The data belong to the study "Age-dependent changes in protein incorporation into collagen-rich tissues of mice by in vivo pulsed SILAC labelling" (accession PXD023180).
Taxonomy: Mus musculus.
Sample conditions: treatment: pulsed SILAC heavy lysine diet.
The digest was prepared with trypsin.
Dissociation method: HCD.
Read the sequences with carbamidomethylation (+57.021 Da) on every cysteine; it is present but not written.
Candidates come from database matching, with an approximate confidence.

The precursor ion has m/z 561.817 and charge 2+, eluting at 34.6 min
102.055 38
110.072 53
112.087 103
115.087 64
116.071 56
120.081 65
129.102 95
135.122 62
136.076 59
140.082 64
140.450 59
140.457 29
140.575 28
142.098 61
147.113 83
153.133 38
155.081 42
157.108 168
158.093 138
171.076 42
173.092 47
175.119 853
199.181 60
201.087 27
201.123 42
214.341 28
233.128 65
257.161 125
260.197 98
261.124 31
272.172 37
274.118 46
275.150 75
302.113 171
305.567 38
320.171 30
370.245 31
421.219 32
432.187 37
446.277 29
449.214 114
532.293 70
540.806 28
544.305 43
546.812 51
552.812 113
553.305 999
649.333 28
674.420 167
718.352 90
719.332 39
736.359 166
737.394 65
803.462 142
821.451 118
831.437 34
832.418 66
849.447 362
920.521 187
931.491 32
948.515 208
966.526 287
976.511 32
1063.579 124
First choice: RYEISSLVR (prob. 99%)
Modifications: none
Matched intensity: 71%
Bond coverage: 7 of 8
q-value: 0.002
Source protein: Aggrecan core protein (Acan, Q61282)
Position in protein: 2067-2075
Measured neutral mass: 1121.619 Da
Termini: one end was not made by the enzyme
Residues whose order the peaks leave open: I4-S5
Matched peaks: 553.305 p-NH3^2; 175.119 y1; 849.447 b7; 966.526 y8; 948.515 b8; 920.521 a8; 157.108 y1-H2O; 674.420 y6; 736.359 b6; 803.462 y7; 158.093 y1-NH3; 257.161 y2-NH3; 821.451 a7; 449.214 b3; 552.812 p-H2O^2; 112.087 immonium R-NH3; 718.352 b6-H2O; 832.418 b7-NH3; 136.076 immonium Y; 201.123 IS internal; 719.332 b6-NH3; 102.055 immonium E; 432.187 b3-NH3; 831.437 b7-H2O; 931.491 b8-NH3; 421.219 a3; 370.245 y3-NH3; 320.171 b2; 649.333 b5